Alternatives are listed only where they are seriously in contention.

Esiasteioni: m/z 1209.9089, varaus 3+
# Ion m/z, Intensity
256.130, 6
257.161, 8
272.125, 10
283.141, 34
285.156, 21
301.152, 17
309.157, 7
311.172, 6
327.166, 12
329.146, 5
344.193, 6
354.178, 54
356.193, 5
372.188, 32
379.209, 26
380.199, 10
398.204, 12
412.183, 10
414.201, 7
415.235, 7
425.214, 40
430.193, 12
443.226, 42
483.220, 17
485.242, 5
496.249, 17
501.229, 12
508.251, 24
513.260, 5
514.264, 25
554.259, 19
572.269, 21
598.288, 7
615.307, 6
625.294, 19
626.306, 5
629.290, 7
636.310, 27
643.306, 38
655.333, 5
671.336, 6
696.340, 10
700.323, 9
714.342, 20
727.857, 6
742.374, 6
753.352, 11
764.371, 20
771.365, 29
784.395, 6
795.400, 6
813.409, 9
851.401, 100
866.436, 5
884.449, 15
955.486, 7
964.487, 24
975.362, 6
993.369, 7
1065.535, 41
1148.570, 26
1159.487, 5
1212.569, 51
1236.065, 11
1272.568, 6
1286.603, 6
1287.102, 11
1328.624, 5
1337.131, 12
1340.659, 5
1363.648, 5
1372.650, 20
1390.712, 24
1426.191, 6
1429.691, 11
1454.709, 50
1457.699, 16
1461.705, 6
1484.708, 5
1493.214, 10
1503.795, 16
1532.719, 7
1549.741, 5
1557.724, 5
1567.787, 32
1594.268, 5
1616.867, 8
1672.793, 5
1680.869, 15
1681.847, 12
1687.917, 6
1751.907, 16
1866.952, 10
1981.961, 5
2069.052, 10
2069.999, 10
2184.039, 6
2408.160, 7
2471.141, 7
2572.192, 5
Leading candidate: AAAASAAEAGIATTGTEDSDDALLK(gg)M(ox)TISQQEFGR, 99%
Chemical formula: C149H243N43O60S
Calculated monoisotopic mass: 3626.7006 Da
Share of listed intensity explained: 73%
Bonds covered: 26 of 34
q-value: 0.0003
From protein: 26S proteasome non-ATPase regulatory subunit 4 (PSMD4, P55036)
Position in protein: 238-272
Order not fixed by the main ion series: G15-E17, D18-S19, F33-R35
Fragment assignments: {"379.209": "y3", "508.251": "y4", "636.310": "y5", "764.371": "y6", "851.401": "y7", "964.487": "y8", "1065.535": "y9", "1212.569": "y10", "1454.709": "y11", "727.857": "y11++", "1567.787": "y12", "784.395": "y12++", "1680.869": "y13", "1751.907": "y14", "1866.952": "y15", "1981.961": "y16", "2184.039": "y18", "2471.141": "y21", "1236.065": "y21++", "2572.192": "y22", "1286.603": "y22++", "1337.131": "y23++", "1372.650": "y24++", "1457.699": "y26++", "1493.214": "y27++", "1557.724": "y28++", "285.156": "b4", "372.188": "b5", "443.226": "b6", "514.264": "b7", "643.306": "b8", "714.342": "b9", "771.365": "b10", "884.449": "b11", "955.486": "b12", "1148.570": "y10-CH4SO", "1390.712": "y11-CH4SO", "1503.795": "y12-CH4SO", "1687.917": "y14-CH4SO", "1363.648": "y24-H2O++", "1484.708": "y27-NH3++", "354.178": "b5-H2O", "425.214": "b6-H2O", "496.249": "b7-H2O", "625.294": "b8-H2O", "696.340": "b9-H2O", "753.352": "b10-H2O", "866.436": "b11-H2O", "257.161": "a4", "344.193": "a5", "615.307": "a8", "272.125": "int(AAE)", "301.152": "int(AAAS)", "329.146": "int(AEAG)", "1287.102": "y22++ iso1"}

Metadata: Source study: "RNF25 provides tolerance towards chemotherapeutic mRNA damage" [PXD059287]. Sample from Homo sapiens. Sample details: strain: HAP1; material: cells; dose: 5 µM; time: 4 hours; extract: diGly (ubiquitin remnant) peptide enrichment. Proteins were proteolysed with trypsin. Note that the data were acquired on Q Exactive Plus with HCD fragmentation.